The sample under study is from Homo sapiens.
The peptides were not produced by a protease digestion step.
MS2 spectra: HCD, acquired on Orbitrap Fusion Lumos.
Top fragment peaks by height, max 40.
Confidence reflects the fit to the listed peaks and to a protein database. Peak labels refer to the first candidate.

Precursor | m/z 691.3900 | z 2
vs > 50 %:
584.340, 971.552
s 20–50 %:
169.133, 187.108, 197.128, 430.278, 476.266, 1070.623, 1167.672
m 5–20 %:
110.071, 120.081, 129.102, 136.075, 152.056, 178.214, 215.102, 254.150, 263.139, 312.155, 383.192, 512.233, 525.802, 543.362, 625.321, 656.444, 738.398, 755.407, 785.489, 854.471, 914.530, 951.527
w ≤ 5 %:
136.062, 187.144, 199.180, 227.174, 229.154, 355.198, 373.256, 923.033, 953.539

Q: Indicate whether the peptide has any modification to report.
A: None to report.

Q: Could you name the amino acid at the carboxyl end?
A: That is valine (V).

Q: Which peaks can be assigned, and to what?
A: 373.256 = y3; 430.278 = y4; 543.362 = y5; 656.444 = y6; 785.489 = y7; 914.530 = y8; 971.552 = y9; 1070.623 = y10; 1167.672 = y11; 584.340 = y11²⁺; 215.102 = b2; 312.155 = b3; 953.539 = y9-H2O; 187.108 = a2; 169.133 = internal VP-CO; 197.128 = internal VP; 199.180 = internal LL-CO; 227.174 = internal LL; 254.150 = internal PVG; 383.192 = internal PVGE; 512.233 = internal PVGEE; 625.321 = internal PVGEEL

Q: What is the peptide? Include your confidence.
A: DVPVGEELLGRVV [99%]

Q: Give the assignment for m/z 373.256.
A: m/z 373.256, ion y3, the last 3 residues (RVV), charge 1+.

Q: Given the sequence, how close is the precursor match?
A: Referenced to the computed m/z of 691.3879, the error is +3.0 ppm.

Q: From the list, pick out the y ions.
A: y3, y4, y5, y6, y7, y8, y9, y10 and y11.